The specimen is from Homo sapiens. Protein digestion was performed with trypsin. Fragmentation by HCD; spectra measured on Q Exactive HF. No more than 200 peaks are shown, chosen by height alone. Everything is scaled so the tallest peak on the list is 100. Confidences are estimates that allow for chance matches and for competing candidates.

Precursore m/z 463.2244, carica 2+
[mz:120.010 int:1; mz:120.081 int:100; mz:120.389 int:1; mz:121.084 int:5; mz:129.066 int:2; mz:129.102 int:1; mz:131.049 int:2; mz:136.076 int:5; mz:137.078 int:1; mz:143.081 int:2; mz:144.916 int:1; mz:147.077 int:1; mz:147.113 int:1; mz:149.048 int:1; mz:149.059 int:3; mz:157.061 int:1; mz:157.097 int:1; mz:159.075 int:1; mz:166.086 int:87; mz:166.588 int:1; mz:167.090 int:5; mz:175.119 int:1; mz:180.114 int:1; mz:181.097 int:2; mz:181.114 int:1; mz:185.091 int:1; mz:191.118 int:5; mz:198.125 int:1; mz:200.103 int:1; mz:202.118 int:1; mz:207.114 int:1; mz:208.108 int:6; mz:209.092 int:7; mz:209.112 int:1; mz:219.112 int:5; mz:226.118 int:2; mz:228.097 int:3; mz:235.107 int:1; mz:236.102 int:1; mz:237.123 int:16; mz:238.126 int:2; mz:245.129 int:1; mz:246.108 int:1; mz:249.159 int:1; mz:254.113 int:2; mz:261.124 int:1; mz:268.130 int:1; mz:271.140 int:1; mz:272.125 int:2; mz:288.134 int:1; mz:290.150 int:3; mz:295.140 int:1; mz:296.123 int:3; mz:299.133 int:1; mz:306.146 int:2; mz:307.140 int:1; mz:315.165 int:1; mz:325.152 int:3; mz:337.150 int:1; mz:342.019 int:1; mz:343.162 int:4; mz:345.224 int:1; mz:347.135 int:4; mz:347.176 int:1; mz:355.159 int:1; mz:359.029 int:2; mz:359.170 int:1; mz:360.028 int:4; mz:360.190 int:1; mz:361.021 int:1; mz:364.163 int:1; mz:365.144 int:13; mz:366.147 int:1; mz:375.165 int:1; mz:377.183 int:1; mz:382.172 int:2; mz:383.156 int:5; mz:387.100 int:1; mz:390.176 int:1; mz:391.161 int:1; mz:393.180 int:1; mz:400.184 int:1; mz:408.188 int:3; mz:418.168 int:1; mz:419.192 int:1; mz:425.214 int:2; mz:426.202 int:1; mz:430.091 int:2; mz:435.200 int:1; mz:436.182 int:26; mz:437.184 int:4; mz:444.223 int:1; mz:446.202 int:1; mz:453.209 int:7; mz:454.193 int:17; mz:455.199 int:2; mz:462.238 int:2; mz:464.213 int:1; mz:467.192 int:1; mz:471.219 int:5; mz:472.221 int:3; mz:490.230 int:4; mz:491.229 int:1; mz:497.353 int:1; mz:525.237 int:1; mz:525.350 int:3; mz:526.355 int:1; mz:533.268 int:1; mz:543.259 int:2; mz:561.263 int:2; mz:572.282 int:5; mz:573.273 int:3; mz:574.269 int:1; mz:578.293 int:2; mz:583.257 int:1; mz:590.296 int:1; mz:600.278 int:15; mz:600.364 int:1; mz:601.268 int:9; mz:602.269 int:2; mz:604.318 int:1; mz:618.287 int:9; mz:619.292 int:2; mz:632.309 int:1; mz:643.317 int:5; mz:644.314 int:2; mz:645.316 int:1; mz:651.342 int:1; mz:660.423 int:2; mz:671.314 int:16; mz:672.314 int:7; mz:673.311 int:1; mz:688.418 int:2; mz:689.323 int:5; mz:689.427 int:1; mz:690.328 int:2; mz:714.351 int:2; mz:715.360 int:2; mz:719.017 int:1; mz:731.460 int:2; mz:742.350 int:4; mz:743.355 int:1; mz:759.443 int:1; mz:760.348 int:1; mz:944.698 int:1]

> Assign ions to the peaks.
120.08 immonium F, 121.08 immonium F 13C, 143.08 internal AA, 157.10 internal PS-CO, 159.08 internal SA, 166.09 y1, 167.09 y1 13C, 185.09 internal PS, 198.13 a2, 208.11 b2-H2O, 209.09 b2-NH3, 209.11 b2-H2O 13C, 219.11 y2-H2O, 226.12 b2, 228.10 internal SSA-H2O, 237.12 y2, 238.13 y2 13C, 246.11 internal SSA, 254.11 internal PSS-H2O, 272.13 internal PSS, 288.13 internal SAF-H2O, 290.15 y3-H2O, 295.14 b3-H2O, 296.12 b3-NH3, 306.15 internal SAF, 343.16 internal PSSA, 377.18 internal SAFA, 382.17 b4-H2O, 383.16 b4-NH3, 400.18 b4, 453.21 b5-H2O, 454.19 b5-NH3, 455.20 b5-NH3 13C, 471.22 b5, 472.22 b5 13C, 490.23 internal PSSAF, 561.26 internal PSSAFA, 590.30 a6, 600.28 b6-H2O, 618.29 b6, 619.29 b6 13C, 671.31 b7-H2O, 672.31 b7-H2O 13C, 673.31 b7-H2O 13C2, 689.32 b7, 690.33 b7 13C, 742.35 b8-H2O, 743.36 b8-H2O 13C

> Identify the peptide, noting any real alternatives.
QPSSAFAAF (near certain, 99%)